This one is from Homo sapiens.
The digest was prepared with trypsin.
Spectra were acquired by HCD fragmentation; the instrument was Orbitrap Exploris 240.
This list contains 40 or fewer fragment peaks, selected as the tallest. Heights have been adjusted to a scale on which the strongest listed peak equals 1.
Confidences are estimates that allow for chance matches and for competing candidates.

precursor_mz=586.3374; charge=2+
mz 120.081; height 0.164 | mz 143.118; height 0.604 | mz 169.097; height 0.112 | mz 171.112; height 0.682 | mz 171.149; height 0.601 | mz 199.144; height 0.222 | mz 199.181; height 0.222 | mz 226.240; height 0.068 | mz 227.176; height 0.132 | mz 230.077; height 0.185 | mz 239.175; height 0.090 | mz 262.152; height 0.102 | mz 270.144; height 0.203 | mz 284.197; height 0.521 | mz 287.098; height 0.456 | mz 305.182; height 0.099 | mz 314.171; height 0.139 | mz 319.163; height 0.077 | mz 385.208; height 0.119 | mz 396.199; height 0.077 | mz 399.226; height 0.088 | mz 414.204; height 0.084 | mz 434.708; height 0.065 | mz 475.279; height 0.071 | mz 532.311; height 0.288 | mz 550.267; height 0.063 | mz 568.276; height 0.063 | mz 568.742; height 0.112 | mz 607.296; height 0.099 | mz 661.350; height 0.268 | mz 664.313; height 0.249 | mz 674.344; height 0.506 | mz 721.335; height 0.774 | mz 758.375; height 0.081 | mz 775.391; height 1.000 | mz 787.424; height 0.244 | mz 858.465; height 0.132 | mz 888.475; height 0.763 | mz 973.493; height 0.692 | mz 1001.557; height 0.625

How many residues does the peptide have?
Number of residues: 12.

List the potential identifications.
AVLLNEGGLSAK (99%)

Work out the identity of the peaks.
305.182 is y3 | 532.311 is y6 | 661.350 is y7 | 775.391 is y8 | 888.475 is y9 | 1001.557 is y10 | 171.112 is b2 | 284.197 is b3 | 143.118 is a2 | 199.181 is internal LL-CO | 227.176 is internal LL

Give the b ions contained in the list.
b2 and b3.

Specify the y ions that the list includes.
y3, y6, y7, y8, y9 and y10.